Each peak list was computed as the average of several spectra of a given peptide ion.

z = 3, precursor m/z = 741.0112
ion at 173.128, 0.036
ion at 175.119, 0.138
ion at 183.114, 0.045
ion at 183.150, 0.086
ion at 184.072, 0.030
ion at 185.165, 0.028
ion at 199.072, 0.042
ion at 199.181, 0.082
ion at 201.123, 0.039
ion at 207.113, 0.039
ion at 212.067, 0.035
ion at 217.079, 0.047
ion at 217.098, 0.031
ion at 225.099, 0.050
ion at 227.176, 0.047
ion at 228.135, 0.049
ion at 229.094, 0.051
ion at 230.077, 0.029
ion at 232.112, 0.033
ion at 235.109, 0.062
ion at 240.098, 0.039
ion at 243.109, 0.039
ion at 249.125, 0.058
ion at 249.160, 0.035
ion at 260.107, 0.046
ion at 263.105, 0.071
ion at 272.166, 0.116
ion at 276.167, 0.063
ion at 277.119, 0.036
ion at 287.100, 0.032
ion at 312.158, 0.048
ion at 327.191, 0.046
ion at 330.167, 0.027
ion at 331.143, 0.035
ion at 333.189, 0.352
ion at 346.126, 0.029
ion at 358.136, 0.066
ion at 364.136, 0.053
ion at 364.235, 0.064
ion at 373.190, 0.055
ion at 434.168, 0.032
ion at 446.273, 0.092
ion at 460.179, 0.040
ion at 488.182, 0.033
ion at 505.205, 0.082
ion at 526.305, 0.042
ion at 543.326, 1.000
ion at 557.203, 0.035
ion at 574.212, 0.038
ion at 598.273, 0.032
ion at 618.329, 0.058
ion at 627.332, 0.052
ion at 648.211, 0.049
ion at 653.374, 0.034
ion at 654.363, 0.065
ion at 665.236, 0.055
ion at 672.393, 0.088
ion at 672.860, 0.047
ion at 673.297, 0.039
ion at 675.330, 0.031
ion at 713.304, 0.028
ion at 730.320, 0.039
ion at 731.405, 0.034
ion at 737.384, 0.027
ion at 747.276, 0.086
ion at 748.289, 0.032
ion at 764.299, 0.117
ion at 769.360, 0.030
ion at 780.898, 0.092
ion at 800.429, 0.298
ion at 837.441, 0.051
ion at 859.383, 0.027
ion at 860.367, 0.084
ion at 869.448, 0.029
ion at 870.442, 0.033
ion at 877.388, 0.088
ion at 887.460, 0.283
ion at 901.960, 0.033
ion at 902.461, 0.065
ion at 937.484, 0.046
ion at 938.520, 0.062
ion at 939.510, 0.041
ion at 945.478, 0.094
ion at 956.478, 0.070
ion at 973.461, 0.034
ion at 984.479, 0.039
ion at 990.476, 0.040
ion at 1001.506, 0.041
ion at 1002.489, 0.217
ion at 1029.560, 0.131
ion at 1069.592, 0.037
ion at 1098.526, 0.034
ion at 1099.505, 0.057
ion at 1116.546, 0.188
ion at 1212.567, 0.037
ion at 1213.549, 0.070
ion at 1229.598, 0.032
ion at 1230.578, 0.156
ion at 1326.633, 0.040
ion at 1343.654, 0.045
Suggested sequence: FDGNAC(+57.02)VLLN(+0.98)NN(+0.98)SEQPIGTR
ID confidence: 60%
Also possible: FDGNAC(+57.02)VLLN(+0.98)N(+0.98)NSEQPIGTR (35%)
These differ only in where the modification sits.
Protein match: Large ribosomal subunit protein uL14 (rplN, P0ADY3); Species: Escherichia coli
Marked peaks (first sequence): 175.119 y1, 199.072 SE-H2O internal, 199.181 LL-CO internal, 217.079 SE internal, 227.176 LL internal, 230.077 N(+0.98)N internal, 232.112 C(+57.02)V-CO internal, 235.109 a2, 243.109 GNA internal, 260.107 C(+57.02)V internal, 263.105 b2, 272.166 y5^2, 276.167 y2, 287.100 DGN internal, 327.191 y6-H2O^2, 331.143 AC(+57.02)V internal, 333.189 y3, 358.136 DGNA internal, 373.190 C(+57.02)VL internal, 434.168 b4, 446.273 y4, 488.182 b5-NH3, 505.205 b5, 526.305 y5-NH3, 543.326 y5, 648.211 b6-NH3, 653.374 y6-H2O, 654.363 y6-NH3, 665.236 b6, 747.276 b7-NH3, 748.289 b7-NH3 iso1, 764.299 b7, 800.429 y7, 859.383 b8-H2O, 860.367 b8-NH3, 869.448 y8-H2O, 870.442 y8-NH3, 877.388 b8, 887.460 y8, 984.479 y9-H2O, 990.476 b9, 1002.489 y9, 1098.526 y10-H2O, 1099.505 y10-NH3, 1213.549 y11-H2O, 1326.633 y12-H2O

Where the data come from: Derived from Escherichia coli. Acquired with HCD fragmentation.